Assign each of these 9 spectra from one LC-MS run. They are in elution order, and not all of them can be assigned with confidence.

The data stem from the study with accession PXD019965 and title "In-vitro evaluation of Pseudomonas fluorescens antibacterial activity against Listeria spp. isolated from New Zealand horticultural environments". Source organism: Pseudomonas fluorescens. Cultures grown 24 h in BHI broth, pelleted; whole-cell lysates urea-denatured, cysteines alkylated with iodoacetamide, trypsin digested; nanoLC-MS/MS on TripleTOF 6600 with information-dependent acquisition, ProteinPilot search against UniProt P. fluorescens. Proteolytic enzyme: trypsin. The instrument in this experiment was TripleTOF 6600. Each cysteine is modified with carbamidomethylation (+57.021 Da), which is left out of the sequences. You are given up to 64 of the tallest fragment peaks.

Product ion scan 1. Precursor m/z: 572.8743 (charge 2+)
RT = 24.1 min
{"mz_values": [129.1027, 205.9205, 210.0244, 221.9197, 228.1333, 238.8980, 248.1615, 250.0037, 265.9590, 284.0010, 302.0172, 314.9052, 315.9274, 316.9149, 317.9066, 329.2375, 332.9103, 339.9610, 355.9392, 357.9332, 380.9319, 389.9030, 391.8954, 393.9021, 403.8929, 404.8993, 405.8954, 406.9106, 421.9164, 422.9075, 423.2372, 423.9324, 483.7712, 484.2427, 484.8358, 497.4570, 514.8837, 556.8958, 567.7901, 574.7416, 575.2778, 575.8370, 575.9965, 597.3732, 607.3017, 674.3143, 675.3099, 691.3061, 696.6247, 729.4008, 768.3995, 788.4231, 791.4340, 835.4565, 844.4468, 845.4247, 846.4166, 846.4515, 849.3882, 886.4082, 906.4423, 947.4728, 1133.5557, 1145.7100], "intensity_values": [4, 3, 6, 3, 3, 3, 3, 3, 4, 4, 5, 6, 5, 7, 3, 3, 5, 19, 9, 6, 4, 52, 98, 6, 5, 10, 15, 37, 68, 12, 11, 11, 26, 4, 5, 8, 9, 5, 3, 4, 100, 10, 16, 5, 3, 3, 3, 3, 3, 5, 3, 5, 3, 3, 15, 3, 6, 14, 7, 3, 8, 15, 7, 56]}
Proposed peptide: not identified

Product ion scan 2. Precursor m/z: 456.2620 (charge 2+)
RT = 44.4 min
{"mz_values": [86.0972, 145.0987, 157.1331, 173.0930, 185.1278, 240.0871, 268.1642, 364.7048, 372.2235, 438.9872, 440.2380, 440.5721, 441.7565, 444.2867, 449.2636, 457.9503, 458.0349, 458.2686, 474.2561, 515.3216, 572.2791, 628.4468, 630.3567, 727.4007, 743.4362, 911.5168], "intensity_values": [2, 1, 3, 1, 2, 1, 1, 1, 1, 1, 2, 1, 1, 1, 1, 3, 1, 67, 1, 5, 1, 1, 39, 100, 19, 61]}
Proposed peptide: AIPDAPTVK
Match confidence: toss-up
Interpreted peaks: 444.2867 = y4, 515.3216 = y5, 630.3567 = y6, 727.4007 = y7, 185.1278 = b2, 157.1331 = a2, 86.0972 = Imm-L/I

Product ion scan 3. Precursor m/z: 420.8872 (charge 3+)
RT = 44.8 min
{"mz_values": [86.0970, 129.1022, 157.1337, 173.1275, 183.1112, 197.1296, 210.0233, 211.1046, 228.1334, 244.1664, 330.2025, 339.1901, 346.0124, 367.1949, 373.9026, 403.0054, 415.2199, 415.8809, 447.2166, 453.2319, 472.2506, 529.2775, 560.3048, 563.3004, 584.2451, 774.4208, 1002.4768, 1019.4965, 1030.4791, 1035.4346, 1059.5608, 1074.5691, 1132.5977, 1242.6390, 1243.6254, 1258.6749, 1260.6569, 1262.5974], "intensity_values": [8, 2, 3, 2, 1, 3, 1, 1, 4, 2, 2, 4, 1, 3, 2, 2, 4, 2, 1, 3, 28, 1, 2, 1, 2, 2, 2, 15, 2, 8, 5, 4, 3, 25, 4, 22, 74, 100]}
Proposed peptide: QLNMDLSQRR
Match confidence: very likely
Interpreted peaks: 330.2025 = y5^2+, 774.4208 = y6, 453.2319 = y7^2+, 1019.4965 = y8, 1132.5977 = y9, 529.2775 = y4-NH3, 1002.4768 = y8-NH3, 584.2451 = b5-H2O, 415.2199 = p-NH3^3+, 86.0970 = Imm-L/I

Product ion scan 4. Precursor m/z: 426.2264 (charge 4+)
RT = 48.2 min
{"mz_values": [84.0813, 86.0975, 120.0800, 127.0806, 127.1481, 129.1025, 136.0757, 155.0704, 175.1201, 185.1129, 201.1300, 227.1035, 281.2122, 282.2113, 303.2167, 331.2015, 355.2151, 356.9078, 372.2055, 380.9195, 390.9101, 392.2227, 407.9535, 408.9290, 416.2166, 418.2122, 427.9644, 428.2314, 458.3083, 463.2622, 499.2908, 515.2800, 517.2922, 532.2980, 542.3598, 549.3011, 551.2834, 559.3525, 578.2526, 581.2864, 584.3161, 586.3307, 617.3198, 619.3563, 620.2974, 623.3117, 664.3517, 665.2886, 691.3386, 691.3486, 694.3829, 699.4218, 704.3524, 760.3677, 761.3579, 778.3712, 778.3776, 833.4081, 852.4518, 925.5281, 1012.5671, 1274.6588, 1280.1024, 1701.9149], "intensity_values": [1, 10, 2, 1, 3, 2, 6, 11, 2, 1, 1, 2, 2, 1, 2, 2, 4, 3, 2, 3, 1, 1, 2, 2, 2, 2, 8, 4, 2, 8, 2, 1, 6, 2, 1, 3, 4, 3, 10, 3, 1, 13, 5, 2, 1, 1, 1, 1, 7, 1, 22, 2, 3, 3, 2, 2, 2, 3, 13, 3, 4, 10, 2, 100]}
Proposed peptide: unassigned

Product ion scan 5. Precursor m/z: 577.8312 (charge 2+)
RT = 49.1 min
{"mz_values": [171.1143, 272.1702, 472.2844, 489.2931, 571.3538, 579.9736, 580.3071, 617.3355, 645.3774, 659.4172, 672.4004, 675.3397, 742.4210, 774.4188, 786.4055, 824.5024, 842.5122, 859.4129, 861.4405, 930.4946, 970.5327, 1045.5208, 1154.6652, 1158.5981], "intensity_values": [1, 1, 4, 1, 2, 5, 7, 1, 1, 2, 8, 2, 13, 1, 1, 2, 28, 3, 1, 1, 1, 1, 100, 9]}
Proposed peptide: AIDLPKEVNR
Match confidence: likely
Interpreted peaks: 645.3774 = y5, 742.4210 = y6, 970.5327 = y8

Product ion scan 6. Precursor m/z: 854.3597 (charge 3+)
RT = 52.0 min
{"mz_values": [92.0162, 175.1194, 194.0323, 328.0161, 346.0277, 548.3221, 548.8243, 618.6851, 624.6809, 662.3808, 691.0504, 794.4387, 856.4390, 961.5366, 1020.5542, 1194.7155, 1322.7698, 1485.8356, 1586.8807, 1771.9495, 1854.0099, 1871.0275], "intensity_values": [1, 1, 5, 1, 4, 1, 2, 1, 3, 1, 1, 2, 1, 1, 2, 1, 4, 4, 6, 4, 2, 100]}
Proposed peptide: not identified

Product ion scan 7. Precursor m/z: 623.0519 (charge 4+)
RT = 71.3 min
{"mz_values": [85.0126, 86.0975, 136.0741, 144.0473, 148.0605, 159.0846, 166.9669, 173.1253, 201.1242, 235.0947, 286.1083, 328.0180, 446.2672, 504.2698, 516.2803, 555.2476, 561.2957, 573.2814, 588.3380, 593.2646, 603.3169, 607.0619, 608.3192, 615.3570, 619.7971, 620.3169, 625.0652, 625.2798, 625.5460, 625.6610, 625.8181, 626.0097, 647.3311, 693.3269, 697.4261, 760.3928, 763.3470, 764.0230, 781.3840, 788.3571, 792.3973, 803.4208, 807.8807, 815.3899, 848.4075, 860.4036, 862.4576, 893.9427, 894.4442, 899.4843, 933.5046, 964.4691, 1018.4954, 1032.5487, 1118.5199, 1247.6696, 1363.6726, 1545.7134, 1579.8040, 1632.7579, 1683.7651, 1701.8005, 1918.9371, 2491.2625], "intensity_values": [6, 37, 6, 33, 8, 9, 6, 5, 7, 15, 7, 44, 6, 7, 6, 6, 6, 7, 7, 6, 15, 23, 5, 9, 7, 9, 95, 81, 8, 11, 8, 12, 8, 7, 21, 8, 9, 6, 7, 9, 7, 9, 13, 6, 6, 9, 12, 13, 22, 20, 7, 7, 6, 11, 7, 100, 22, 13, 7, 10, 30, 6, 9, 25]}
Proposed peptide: unassigned

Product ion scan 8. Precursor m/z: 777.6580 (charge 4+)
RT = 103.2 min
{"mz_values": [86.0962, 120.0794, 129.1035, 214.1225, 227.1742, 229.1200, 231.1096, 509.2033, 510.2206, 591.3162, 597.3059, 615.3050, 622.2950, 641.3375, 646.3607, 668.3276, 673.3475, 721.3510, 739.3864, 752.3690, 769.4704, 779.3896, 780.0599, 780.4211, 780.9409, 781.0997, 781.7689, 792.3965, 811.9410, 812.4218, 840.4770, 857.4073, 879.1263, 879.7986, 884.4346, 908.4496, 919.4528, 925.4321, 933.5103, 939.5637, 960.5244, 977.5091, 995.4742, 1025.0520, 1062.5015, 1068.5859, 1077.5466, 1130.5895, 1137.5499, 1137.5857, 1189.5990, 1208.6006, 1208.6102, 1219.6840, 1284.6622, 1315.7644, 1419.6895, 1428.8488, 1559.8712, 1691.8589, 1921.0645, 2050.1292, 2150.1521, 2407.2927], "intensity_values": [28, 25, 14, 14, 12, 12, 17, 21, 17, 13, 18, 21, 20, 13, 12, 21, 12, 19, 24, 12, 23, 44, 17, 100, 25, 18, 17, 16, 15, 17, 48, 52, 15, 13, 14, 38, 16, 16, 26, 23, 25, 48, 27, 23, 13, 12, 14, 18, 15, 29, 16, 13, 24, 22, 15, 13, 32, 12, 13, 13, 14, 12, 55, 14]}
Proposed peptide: no reliable match

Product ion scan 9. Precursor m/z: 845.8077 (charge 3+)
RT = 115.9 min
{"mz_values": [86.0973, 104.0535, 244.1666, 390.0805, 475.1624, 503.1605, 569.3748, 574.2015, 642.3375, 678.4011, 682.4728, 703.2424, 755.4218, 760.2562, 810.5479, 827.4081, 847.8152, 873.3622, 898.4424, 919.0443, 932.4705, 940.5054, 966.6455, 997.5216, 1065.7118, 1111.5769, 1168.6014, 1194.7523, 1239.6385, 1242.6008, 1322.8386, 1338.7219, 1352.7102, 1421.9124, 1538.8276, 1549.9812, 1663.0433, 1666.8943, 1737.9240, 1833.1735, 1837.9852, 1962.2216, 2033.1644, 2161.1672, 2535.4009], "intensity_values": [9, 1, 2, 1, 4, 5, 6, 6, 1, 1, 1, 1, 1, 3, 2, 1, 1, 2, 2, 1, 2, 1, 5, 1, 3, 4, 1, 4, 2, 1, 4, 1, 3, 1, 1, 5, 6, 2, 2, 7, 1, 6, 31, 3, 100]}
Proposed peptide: unassigned
Part of the spectrum fits: VLLVANGDDVNIGAPVVAGATVVAEVISQGRHDK, charge 4, m/z 846.71; its peaks: 827.4081 = y7, 1168.6014 = y10, 1239.6385 = y11, 1538.8276 = y14, 1666.8943 = y16, 1737.9240 = y17, 2161.1672 = y22